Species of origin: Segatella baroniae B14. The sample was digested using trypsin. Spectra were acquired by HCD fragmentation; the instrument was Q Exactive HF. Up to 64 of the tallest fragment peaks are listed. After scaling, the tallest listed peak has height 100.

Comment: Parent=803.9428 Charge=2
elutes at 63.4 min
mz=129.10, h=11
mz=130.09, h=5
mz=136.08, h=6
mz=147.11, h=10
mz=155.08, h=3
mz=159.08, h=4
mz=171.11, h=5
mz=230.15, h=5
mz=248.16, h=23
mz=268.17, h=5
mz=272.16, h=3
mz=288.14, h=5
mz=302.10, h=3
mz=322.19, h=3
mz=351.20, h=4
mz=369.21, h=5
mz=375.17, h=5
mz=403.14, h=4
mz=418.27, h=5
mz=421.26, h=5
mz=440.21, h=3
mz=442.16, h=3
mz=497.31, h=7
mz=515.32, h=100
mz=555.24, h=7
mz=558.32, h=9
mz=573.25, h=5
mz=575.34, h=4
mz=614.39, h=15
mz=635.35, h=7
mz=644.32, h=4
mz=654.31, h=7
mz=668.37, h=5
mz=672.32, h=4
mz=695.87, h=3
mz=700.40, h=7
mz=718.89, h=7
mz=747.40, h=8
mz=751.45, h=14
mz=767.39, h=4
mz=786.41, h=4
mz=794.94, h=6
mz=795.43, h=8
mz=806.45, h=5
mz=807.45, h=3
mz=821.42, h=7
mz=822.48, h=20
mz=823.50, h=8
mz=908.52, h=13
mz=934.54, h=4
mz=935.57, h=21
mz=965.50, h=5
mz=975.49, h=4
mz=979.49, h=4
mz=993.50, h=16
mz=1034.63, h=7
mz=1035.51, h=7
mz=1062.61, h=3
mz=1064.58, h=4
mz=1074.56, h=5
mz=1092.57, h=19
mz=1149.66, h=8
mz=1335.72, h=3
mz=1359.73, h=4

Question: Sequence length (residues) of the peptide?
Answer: Length: 16 residues.

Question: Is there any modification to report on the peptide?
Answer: No modifications to list.

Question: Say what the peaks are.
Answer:
y1 +K: 147.11
y2 +T: 248.16
y4 +GI: 418.27
y5 +P: 515.32
y6 +V: 614.39
y7 +H: 751.45
y8 +A: 822.48
y9 +L: 935.57
y10 +V: 1034.63
y11 +D: 1149.66
y11++: 575.34
y13 +GE: 1335.72
y13++: 668.37
y14++ +T: 718.89
y15++ +G: 747.40
b2 +LG: 171.11
b3 +T: 272.16
b6 +GED: 573.25
b7 +V: 672.32
b10 +LAH: 993.50
b11 +V: 1092.57
b14 +PGI: 1359.73
y1-H2O: 129.10
y1-NH3: 130.09
y2-H2O: 230.15
y5-H2O: 497.31
b5-H2O: 440.21
b6-H2O: 555.24
b7-H2O: 654.31
b8-H2O: 767.39
b10-H2O: 975.49
b11-H2O: 1074.56
a7: 644.32
a10: 965.50
a11: 1064.58
parent-H2O++: 794.94
parent-NH3++: 795.43
int(PG): 155.08
int(GT): 159.08
int(PGI): 268.17
int(GED): 302.10
int(LAH): 322.19
int(PGIT): 369.21
int(TGED): 403.14
int(VLAH): 421.26

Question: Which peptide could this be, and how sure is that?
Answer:
* LGTGEDVLAHVPGITK [99%]

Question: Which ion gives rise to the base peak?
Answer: The peak at m/z 515.32 is assigned to y5, which represents the last 5 residues (PGITK), charge 1+.

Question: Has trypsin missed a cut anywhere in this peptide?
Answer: No missed sites.